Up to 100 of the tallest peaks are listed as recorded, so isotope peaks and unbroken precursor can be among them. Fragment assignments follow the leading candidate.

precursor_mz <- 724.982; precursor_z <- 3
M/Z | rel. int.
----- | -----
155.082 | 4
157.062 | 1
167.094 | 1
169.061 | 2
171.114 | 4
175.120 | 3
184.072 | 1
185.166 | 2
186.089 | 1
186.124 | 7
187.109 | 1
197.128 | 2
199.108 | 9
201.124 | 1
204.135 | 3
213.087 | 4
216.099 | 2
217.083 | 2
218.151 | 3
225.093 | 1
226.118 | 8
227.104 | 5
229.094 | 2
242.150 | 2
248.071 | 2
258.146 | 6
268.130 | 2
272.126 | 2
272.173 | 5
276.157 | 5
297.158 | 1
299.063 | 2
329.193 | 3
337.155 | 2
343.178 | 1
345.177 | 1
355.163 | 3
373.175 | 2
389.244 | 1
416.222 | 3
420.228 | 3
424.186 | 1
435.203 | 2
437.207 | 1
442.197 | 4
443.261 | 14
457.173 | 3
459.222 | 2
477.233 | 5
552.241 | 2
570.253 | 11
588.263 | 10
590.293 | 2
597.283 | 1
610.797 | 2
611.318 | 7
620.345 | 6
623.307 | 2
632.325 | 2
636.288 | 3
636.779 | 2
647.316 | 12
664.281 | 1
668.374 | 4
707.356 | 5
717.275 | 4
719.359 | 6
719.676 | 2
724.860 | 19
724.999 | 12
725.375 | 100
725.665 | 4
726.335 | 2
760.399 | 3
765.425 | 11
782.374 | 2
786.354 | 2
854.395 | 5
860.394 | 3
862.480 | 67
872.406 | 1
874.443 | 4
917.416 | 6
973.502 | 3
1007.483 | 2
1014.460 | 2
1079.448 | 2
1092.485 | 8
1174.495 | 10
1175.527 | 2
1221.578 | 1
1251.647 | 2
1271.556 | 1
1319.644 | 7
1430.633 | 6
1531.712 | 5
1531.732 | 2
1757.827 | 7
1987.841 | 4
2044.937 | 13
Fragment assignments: y(2) +EK = 276.157, y(5) +NC[Carbamidomethyl]N = 664.281, y(7) +PV = 860.394, y(8) +G = 917.416, y(8)++ = 459.222, y(10) +PC[Carbamidomethyl] = 1174.495, y(11) +P = 1271.556, y(11)++ = 636.288, y(14)++ +DKG = 786.354, y(18) = 1987.841, b(1) +[Carbamidomethyl]-K = 186.124, b(6) = 717.275, y(2)-H2O = 258.146, y(3)-NH3 = 373.175, b(2)-NH3 = 226.118
Peptide: [Carbamidomethyl]-KGDEDDKGPPC[Carbamidomethyl]GPVNC[Carbamidomethyl]NEK, 60%; or K[Carbamidomethyl]GDEDDKGPPC[Carbamidomethyl]GPVNC[Carbamidomethyl]NEK, 10%
These differ only in where the modification sits.
Neutral mass: 2171.924 Da

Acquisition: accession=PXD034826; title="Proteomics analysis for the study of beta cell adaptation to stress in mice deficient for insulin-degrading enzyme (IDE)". The biological material was derived from Mus musculus. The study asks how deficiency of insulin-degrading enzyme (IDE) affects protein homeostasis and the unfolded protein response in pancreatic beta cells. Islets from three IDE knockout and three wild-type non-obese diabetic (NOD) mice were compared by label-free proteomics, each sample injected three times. The sample: strain: NOD; material: pancreatic islets. The protease used was trypsin. Acquired on timsTOF. Fragment m/z values are singly charged equivalents where a charge could be assigned, and as recorded otherwise.